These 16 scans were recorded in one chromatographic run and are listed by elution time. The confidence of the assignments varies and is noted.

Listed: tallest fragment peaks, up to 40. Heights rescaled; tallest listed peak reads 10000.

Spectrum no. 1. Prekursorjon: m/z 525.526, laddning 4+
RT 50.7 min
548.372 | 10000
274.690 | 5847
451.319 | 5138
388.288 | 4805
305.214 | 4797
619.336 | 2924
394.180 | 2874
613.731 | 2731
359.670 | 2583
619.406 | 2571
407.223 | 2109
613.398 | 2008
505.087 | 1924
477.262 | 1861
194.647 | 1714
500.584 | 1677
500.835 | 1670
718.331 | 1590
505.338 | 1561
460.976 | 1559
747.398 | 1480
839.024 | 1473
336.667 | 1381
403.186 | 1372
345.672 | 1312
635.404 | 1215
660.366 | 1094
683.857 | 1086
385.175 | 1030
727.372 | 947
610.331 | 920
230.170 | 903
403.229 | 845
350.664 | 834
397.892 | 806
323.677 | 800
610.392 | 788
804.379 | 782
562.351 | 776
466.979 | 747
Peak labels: 274.690: y2²⁺; 305.214: whole tag; 451.319: y1; 477.262: b2; 548.372: y2; 619.336: b7-H3PO4²⁺; 635.404: y3; 683.857: b8-H3PO4²⁺; 718.331: b5-H3PO4; 727.372: b9-H3PO4²⁺
Possible sequences:
- (+304.21)-GDGS(+79.97)DSK(+304.21)ESPK(+304.21) [0.85]
- (+304.21)-GDGSDS(+79.97)K(+304.21)ESPK(+304.21) [0.15]
The site of the modification is ambiguous.
Cleavages seen: 4 of 10

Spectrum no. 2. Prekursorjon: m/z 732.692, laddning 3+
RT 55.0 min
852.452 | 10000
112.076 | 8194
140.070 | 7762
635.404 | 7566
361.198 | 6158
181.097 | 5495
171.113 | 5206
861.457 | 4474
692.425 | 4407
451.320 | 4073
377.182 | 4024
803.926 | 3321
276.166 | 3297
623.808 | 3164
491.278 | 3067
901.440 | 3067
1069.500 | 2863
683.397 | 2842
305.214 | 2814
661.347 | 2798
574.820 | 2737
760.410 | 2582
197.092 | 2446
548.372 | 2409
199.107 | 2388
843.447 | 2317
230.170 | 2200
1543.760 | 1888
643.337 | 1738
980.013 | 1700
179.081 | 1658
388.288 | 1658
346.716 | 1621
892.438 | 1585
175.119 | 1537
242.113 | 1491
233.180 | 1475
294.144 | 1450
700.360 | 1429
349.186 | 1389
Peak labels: 112.076: a1; 140.070: b1; 171.113: PT-CO internal; 179.081: b2-H2O; 181.097: PT-H2O internal; 197.092: b2; 199.107: PT internal; 242.113: PSG internal; 294.144: b3; 305.214: whole tag; 377.182: b4-H2O; 451.320: y1; 574.820: y9-H3PO4²⁺; 623.808: y9²⁺; 635.404: y3; 760.410: y13-H3PO4²⁺; 803.926: y14-H3PO4²⁺; 852.452: y15-H3PO4²⁺; 892.438: y15-H2O²⁺; 901.440: y15²⁺; 980.013: y18-H3PO4²⁺
Possible sequences:
- (+42.01)-PGPTPSGTNVGSSGRS(+79.97)PSK(+304.21) [0.70]
- (+42.01)-PGPTPSGTNVGS(+79.97)SGRSPSK(+304.21) [0.15]
- (+42.01)-PGPTPSGTNVGSS(+79.97)GRSPSK(+304.21) [0.10]
The site of the modification is ambiguous.

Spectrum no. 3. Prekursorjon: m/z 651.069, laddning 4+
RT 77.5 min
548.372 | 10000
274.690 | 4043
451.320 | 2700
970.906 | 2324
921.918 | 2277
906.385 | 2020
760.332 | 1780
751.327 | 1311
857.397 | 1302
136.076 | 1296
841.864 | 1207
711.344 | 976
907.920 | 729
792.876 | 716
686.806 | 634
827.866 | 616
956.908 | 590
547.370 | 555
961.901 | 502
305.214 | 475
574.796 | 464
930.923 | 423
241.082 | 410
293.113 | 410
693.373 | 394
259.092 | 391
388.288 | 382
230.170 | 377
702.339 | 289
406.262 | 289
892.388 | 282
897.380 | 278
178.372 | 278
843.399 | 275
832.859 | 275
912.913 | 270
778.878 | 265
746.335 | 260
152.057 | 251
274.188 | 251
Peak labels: 136.076: Imm-Y; 241.082: EE-H2O internal; 259.092: EE internal; 274.690: y2²⁺; 293.113: EY internal; 305.214: whole tag; 406.262: b1; 451.320: y1; 548.372: y2; 574.796: b8-H3PO4²⁺; 686.806: b10-H2O²⁺; 693.373: b4; 711.344: b11-H3PO4²⁺; 751.327: b11-H2O²⁺; 760.332: b11²⁺; 792.876: b12-H3PO4²⁺; 832.859: b12-H2O²⁺; 841.864: b12²⁺; 857.397: b13-H3PO4²⁺; 897.380: b13-H2O²⁺; 906.385: b13²⁺; 921.918: b14-H3PO4²⁺; 961.901: b14-H2O²⁺; 970.906: b14²⁺
Possible sequences:
- (+304.21)-TASETRS(+79.97)EGSEYEEIPK(+304.21) [0.65]
- (+304.21)-TASET(+79.97)RSEGSEYEEIPK(+304.21) [0.25]
The site of the modification is ambiguous.

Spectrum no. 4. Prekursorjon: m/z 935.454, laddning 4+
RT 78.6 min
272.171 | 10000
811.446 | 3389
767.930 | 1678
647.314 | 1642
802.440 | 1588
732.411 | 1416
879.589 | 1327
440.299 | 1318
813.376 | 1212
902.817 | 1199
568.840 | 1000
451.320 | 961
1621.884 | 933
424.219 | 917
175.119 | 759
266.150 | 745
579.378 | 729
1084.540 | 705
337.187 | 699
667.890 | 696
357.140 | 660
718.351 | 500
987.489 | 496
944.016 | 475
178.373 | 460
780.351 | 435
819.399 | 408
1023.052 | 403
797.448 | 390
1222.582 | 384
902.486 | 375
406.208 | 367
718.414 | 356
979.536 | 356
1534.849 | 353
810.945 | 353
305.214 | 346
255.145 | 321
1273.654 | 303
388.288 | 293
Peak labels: 175.119: y1; 255.145: y2-NH3; 266.150: PPA internal; 272.171: y2; 305.214: whole tag; 337.187: PPAA internal; 357.140: PSGD internal; 424.219: PPAAS internal; 440.299: b3²⁺; 568.840: b5²⁺; 647.314: y5; 667.890: b7²⁺; 718.351: y6; 732.411: b8²⁺; 767.930: b9²⁺; 802.440: b10-H2O²⁺; 811.446: b10²⁺; 819.399: y7; 879.589: b3; 944.016: b13²⁺; 979.536: b14²⁺; 987.489: y9; 1023.052: b15²⁺; 1084.540: y10; 1534.849: b9; 1621.884: b10
Possible sequences:
- (+304.21)-AAK(+304.21)PC(+57.02)PTEASPPAASPSGDSS(+79.97)PPATAPYDPR [0.60]
- (+304.21)-AAK(+304.21)PC(+57.02)PTEASPPAASPSGDS(+79.97)SPPATAPYDPR [0.15]
- (+304.21)-AAK(+304.21)PC(+57.02)PTEASPPAASPS(+79.97)GDSSPPATAPYDPR [0.15]
- (+304.21)-AAK(+304.21)PC(+57.02)PTEASPPAAS(+79.97)PSGDSSPPATAPYDPR [0.05]
The site of the modification is ambiguous.

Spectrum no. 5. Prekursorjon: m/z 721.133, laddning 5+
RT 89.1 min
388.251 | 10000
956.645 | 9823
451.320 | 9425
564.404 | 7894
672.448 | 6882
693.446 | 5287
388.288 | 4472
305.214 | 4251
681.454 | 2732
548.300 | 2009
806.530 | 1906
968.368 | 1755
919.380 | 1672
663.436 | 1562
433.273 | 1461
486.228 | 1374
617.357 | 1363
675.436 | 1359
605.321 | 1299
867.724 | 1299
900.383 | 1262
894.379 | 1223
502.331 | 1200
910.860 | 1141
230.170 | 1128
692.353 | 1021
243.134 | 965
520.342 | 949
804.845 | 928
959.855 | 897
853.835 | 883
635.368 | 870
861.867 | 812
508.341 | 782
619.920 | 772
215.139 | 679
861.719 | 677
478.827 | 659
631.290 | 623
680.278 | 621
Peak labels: 305.214: whole tag; 433.273: b1; 451.320: y1; 564.404: y2; 617.357: DSK(+304.21)-H2O internal; 619.920: y5²⁺; 635.368: DSK(+304.21) internal; 663.436: y6²⁺; 675.436: y3-H2O; 693.446: y3; 806.530: y4
Possible sequences:
- (+304.21)-QNGS(+79.97)NDS(+79.97)DRYSDNDEDSK(+304.21)IELK(+304.21) [0.20]
- (+304.21)-QNGS(+79.97)NDSDRYS(+79.97)DNDEDSK(+304.21)IELK(+304.21) [0.20]
- (+304.21)-QNGSNDS(+79.97)DRYS(+79.97)DNDEDSK(+304.21)IELK(+304.21) [0.15]
- (+304.21)-QNGS(+79.97)NDSDRY(+79.97)SDNDEDSK(+304.21)IELK(+304.21) [0.05]
The site of the modification is ambiguous.

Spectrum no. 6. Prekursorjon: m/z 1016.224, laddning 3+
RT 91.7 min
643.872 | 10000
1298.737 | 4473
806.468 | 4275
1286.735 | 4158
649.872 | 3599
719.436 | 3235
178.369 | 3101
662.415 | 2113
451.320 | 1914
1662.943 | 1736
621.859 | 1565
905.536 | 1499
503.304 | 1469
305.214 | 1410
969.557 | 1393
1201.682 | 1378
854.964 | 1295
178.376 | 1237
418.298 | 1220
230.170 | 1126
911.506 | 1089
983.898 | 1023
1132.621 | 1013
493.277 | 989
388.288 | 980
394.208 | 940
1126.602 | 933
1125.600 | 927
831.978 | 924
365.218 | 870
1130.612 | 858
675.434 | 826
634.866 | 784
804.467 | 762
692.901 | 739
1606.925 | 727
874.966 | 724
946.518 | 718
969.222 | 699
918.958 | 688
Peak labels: 305.214: whole tag; 365.218: PPVA internal; 394.208: APPQ internal; 418.298: b1; 451.320: y1; 493.277: PPQAV internal; 503.304: b7²⁺; 643.872: b10-H3PO4²⁺; 649.872: y10²⁺; 662.415: y3; 675.434: b4; 719.436: y4; 806.468: y5; 831.978: y14²⁺; 874.966: b14²⁺; 905.536: y6; 1201.682: y9; 1286.735: b10-H3PO4; 1298.737: y10; 1662.943: y14
Possible sequences:
- (+304.21)-LSAVSSRPTT(+79.97)PPVAPPQAVSGPNK(+304.21) [0.75]
- (+304.21)-LSAVSSRPT(+79.97)TPPVAPPQAVSGPNK(+304.21) [0.05]
The site of the modification is ambiguous.

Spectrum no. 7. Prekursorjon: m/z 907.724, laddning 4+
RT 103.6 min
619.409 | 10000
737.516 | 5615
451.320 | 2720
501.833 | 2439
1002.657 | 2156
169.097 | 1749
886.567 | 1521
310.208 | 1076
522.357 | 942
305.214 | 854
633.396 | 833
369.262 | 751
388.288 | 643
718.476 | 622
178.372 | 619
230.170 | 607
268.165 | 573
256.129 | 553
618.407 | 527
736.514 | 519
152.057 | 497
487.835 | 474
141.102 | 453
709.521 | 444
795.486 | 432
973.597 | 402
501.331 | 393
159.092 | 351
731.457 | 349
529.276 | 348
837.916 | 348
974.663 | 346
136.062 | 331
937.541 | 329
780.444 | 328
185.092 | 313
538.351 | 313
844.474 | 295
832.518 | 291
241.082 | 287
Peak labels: 141.102: PA-CO internal; 159.092: Imm-W; 169.097: PA internal; 185.092: PS internal; 256.129: SPA internal; 268.165: PAV internal; 305.214: whole tag; 310.208: y3²⁺; 369.262: b1²⁺; 451.320: y1; 501.833: b4²⁺; 522.357: y2; 619.409: y3; 633.396: b7-H3PO4²⁺; 709.521: a1; 718.476: y4; 731.457: b9-H3PO4²⁺; 737.516: b1; 780.444: b9²⁺; 795.486: b10-H3PO4²⁺; 844.474: b10²⁺; 886.567: y6; 973.597: y7; 974.663: a4; 1002.657: b4
Possible sequences:
- (+304.21)-K(+304.21)PPAPPS(+79.97)PVQSQS(+79.97)PSTNWSPAVPAK(+304.21) [0.65]
- (+304.21)-K(+304.21)PPAPPS(+79.97)PVQSQSPS(+79.97)TNWSPAVPAK(+304.21) [0.10]
- (+304.21)-K(+304.21)PPAPPS(+79.97)PVQSQSPST(+79.97)NWSPAVPAK(+304.21) [0.05]
- (+304.21)-K(+304.21)PPAPPS(+79.97)PVQS(+79.97)QSPSTNWSPAVPAK(+304.21) [0.05]
The site of the modification is ambiguous.

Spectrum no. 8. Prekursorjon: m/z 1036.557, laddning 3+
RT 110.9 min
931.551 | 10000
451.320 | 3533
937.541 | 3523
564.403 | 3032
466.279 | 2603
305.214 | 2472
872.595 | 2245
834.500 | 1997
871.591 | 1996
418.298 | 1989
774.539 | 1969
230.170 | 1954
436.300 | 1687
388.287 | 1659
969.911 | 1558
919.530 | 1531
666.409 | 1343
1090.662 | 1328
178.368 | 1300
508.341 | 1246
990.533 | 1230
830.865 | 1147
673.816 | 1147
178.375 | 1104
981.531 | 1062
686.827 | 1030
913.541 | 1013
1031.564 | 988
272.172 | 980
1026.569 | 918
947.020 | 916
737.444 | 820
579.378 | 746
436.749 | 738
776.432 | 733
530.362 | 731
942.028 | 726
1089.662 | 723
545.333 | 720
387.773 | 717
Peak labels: 305.214: whole tag; 418.298: b1; 451.320: y1; 466.279: y7²⁺; 508.341: y2; 579.378: y3; 666.409: y4; 737.444: y5; 834.500: y6; 913.541: y7-H2O; 931.551: y7; 947.020: b11-H3PO4²⁺; 990.533: b12-H3PO4²⁺; 1031.564: b7-H3PO4
Possible sequences:
- (+304.21)-LSS(+79.97)QLSEEK(+304.21)WNSVPPASAGK(+304.21) [0.45]
- (+304.21)-LS(+79.97)SQLSEEK(+304.21)WNSVPPASAGK(+304.21) [0.30]
- (+304.21)-LSSQLS(+79.97)EEK(+304.21)WNSVPPASAGK(+304.21) [0.25]
The site of the modification is ambiguous.

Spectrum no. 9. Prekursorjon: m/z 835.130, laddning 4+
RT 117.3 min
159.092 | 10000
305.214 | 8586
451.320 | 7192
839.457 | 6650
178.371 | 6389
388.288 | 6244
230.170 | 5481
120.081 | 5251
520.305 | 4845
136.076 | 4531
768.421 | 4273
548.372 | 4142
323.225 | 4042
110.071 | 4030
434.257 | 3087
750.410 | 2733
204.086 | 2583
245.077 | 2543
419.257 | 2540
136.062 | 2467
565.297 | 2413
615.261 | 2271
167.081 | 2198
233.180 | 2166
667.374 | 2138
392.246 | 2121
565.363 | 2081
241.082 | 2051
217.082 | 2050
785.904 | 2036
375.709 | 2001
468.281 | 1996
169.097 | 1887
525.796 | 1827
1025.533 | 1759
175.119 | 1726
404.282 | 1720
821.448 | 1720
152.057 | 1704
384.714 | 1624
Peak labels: 120.081: Imm-F; 136.076: Imm-Y; 159.092: Imm-W; 217.082: SE internal; 245.077: ED internal; 305.214: whole tag; 419.257: b1; 451.320: y1; 468.281: y5²⁺; 520.305: b2; 525.796: y6²⁺; 565.363: y2; 667.374: b3; 750.410: b4-H2O; 768.421: b4; 785.904: y10²⁺; 821.448: b5-H2O; 839.457: b5; 1025.533: b6
Possible sequences:
- (+304.21)-NTFTAWSEEDS(+79.97)DYEIDDRDVNK(+304.21) [0.55]
- (+304.21)-NTFTAWS(+79.97)EEDSDYEIDDRDVNK(+304.21) [0.40]
The site of the modification is ambiguous.

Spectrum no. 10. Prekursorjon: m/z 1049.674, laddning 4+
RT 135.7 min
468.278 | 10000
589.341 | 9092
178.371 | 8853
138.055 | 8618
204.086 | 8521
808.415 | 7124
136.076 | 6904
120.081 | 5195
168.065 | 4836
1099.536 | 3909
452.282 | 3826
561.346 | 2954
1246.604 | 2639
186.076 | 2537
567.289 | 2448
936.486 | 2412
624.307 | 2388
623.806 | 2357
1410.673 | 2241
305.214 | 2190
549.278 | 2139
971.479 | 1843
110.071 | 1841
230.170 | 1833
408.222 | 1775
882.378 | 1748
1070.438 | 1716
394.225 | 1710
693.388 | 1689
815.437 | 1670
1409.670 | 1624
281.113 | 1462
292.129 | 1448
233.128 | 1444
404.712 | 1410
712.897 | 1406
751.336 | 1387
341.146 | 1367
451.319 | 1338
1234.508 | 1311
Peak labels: 110.071: Imm-H; 120.081: Imm-F; 136.076: Imm-Y; 305.214: whole tag; 408.222: b4²⁺; 452.282: b1; 549.278: y5-H2O; 561.346: a2; 567.289: y5; 589.341: b2; 751.336: y7-H3PO4; 815.437: b4; 882.378: y8-H3PO4; 1070.438: y10-H3PO4
Possible sequences:
- (+304.21)-FHPEPYGLEDDQRS(+79.97)MGYDDLDYGMMS(+79.97)DYGTAR [0.20]
- (+304.21)-FHPEPY(+79.97)GLEDDQRSMGYDDLDYGMMS(+79.97)DYGTAR [0.10]
- (+304.21)-FHPEPYGLEDDQRSMGY(+79.97)DDLDYGMMS(+79.97)DYGTAR [0.05]
- (+304.21)-FHPEPYGLEDDQRS(+79.97)MGYDDLDYGMMSDYGT(+79.97)AR [0.05]
The site of the modification is ambiguous.

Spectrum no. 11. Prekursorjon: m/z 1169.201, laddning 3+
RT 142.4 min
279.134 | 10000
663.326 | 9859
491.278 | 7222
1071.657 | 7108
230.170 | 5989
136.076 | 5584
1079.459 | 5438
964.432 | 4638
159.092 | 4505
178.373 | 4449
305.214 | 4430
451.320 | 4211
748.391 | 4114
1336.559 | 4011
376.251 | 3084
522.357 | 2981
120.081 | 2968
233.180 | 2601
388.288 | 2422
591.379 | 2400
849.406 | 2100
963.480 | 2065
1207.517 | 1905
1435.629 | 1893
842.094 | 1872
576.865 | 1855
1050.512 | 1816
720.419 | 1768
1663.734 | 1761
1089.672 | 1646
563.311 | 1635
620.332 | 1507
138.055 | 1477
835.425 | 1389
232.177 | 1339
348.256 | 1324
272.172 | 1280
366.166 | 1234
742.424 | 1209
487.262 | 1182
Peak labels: 120.081: Imm-F; 136.076: Imm-Y; 159.092: Imm-W; 305.214: whole tag; 348.256: a1; 376.251: b1; 451.320: y1; 491.278: b2; 522.357: y2; 576.865: y5-H3PO4²⁺; 591.379: y3-H3PO4; 663.326: b4; 720.419: y4-H3PO4; 849.406: b5; 964.432: b6; 1079.459: b7; 1207.517: b8; 1336.559: b9; 1435.629: b10; 1663.734: b12
Possible sequences:
- (+304.21)-ADGDWDDQEVLDYFS(+79.97)DK(+304.21)ES(+79.97)AK(+304.21) [0.85]
- (+304.21)-ADGDWDDQEVLDY(+79.97)FSDK(+304.21)ES(+79.97)AK(+304.21) [0.15]
The site of the modification is ambiguous.
Cleavages seen: 12 of 20

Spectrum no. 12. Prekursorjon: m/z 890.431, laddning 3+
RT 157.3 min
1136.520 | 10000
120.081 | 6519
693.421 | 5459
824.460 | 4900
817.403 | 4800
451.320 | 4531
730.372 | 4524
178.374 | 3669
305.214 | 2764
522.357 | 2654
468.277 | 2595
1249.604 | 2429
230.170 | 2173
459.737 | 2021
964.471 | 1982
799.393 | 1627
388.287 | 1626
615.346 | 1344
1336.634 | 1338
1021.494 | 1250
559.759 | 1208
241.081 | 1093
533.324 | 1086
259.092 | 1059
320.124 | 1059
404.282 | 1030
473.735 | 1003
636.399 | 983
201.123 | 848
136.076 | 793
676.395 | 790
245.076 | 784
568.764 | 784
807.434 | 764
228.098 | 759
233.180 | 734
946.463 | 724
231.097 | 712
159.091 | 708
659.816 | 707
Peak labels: 120.081: Imm-F; 136.076: Imm-Y; 201.123: LS internal; 305.214: whole tag; 320.124: FGD internal; 451.320: y1; 468.277: b1; 522.357: y2; 615.346: b2; 636.399: y3; 676.395: y4-NH3; 693.421: y4; 730.372: b3; 799.393: b4-H2O; 807.434: y5-NH3; 817.403: b4; 824.460: y5; 946.463: b5-H2O; 964.471: b5; 1021.494: b6; 1136.520: b7; 1249.604: b8; 1336.634: b9
Possible sequences:
- (+304.21)-YFDSFGDLSSAS(+79.97)AIMGNAK(+304.21) [0.60]
- (+304.21)-YFDSFGDLSS(+79.97)ASAIMGNAK(+304.21) [0.25]
- (+304.21)-YFDSFGDLS(+79.97)SASAIMGNAK(+304.21) [0.10]
The site of the modification is ambiguous.

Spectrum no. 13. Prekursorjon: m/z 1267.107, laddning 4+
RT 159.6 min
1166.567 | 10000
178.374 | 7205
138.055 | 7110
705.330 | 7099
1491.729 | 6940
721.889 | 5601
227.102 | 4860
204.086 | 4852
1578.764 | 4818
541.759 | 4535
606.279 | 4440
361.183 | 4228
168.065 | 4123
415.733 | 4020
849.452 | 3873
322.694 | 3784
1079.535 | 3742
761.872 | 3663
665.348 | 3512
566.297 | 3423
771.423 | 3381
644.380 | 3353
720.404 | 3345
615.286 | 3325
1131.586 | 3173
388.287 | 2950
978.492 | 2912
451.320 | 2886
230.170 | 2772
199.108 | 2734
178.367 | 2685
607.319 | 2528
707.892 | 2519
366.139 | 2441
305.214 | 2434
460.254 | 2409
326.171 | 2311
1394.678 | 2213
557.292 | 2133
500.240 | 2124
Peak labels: 199.108: PT internal; 227.102: EP internal; 305.214: whole tag; 322.694: b3-H3PO4²⁺; 326.171: PEV internal; 361.183: y3; 415.733: b4-H3PO4²⁺; 460.254: y4; 500.240: b5²⁺; 541.759: b6-H2O²⁺; 566.297: b7-H3PO4²⁺; 606.279: b7-H2O²⁺; 607.319: y5; 615.286: b7²⁺; 644.380: b3-H3PO4; 665.348: b9-H3PO4²⁺; 705.330: b9-H2O²⁺; 720.404: y6; 721.889: b10-H3PO4²⁺; 761.872: b10-H2O²⁺; 771.423: b11-H3PO4²⁺; 849.452: y7; 978.492: y8; 1079.535: y9; 1131.586: b7-H3PO4; 1166.567: y10; 1394.678: y12; 1491.729: y13; 1578.764: y14
Possible sequences:
- (+304.21)-RNS(+79.97)WATEPTLVLDTEAK(+304.21)DEPDWEDSPEVSTEELFVGER [0.90]
Cleavages seen: 13 of 37

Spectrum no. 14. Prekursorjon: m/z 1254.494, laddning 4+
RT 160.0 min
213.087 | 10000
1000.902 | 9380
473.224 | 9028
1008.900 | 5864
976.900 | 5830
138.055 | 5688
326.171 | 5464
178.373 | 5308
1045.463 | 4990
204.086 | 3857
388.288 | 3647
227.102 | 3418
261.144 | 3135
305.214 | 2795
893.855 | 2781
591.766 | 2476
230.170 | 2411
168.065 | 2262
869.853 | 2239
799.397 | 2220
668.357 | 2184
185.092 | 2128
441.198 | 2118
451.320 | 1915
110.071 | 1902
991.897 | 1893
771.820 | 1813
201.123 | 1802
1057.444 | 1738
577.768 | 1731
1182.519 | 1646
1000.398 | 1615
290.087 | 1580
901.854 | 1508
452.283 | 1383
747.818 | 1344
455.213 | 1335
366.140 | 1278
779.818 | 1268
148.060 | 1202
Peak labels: 110.071: Imm-H; 148.060: y1; 261.144: y2; 305.214: whole tag; 326.171: DLP internal; 441.198: PEVD internal; 452.283: b1; 455.213: y4-H2O; 473.224: y4; 591.766: b7²⁺; 668.357: b3; 771.820: b11²⁺; 799.397: b4; 893.855: b13²⁺; 991.897: b15-H2O²⁺; 1000.902: b15²⁺; 1045.463: b6; 1057.444: b16²⁺; 1182.519: b7
Possible sequences:
- (+304.21)-FSEMMDHMGGDEDVDLPEVDGADDDS(+79.97)QDS(+79.97)DDEK(+304.21)M(+15.99)PDLE [0.80]
- (+304.21)-FSEMMDHM(+15.99)GGDEDVDLPEVDGADDDS(+79.97)QDS(+79.97)DDEK(+304.21)MPDLE [0.10]
The site of the modification is ambiguous.

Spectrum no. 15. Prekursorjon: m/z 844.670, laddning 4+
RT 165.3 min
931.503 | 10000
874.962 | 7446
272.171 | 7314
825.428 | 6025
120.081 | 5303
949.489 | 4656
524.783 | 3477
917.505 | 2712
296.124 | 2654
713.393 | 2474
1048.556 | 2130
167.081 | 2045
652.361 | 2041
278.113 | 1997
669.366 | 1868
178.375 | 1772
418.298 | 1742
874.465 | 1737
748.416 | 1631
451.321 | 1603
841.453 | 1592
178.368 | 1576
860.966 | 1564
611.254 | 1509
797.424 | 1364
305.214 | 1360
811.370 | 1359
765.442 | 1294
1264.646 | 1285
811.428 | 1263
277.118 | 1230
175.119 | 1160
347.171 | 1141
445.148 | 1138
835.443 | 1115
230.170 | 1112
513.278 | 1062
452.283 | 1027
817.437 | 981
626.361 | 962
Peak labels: 120.081: Imm-F; 175.119: y1; 272.171: y2; 277.118: EF internal; 305.214: whole tag; 452.283: b1; 513.278: y5-H3PO4; 611.254: y5; 626.361: y6-H3PO4; 652.361: b3; 713.393: y7-H3PO4; 765.442: b4; 811.370: y7; 825.428: b11²⁺; 841.453: y8-H3PO4; 874.962: b12²⁺; 931.503: b13²⁺
Possible sequences:
- (+304.21)-FAELPEFRPEEVLPS(+79.97)PTLQSLATS(+79.97)PR [0.75]
- (+304.21)-FAELPEFRPEEVLPSPT(+79.97)LQSLATS(+79.97)PR [0.10]
The site of the modification is ambiguous.

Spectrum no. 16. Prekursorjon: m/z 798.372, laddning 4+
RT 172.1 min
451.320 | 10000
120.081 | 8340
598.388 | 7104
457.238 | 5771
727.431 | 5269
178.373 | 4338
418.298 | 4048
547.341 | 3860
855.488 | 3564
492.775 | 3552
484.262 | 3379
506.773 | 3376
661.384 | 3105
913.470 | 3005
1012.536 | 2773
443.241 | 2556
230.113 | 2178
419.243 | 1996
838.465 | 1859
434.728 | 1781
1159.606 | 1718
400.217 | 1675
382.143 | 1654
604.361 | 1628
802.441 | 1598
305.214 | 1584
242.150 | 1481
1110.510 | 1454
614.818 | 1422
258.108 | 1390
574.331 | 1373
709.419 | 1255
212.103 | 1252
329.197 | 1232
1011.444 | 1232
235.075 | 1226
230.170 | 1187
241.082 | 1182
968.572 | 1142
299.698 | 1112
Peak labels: 120.081: Imm-F; 212.103: QT-H2O internal; 230.113: QT internal; 235.075: SM(+15.99) internal; 242.150: QI internal; 258.108: EQ internal; 299.698: y2²⁺; 305.214: whole tag; 382.143: FSM(+15.99) internal; 418.298: b1; 419.243: y4-H2O²⁺; 451.320: y1; 547.341: b2; 598.388: y2; 604.361: b3; 661.384: b4; 709.419: y3-H2O; 727.431: y3; 838.465: y4-NH3; 855.488: y4; 968.572: y5; 1011.444: b7-H3PO4; 1110.510: b8-H3PO4
Possible sequences:
- (+304.21)-IEGGS(+79.97)S(+79.97)NVFSM(+15.99)FEQTQIQEFK(+304.21) [0.95]
Cleavages seen: 9 of 20

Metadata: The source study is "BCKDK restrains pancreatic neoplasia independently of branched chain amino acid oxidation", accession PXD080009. This one is from Mus musculus. Pancreas ground under liquid nitrogen, lysed with SDC, S-trap tryptic digestion, TMTpro 16-plex labelling, Fe-NTA phosphopeptide enrichment, nanoLC Orbitrap Fusion Lumos with FAIMS, DDA hrMS2. Conditions of this sample: material: pancreas tissue; extract: phosphopeptide enrichment (Fe-NTA). Digest: trypsin. Instrument: Orbitrap Fusion Lumos (fragmentation by HCD).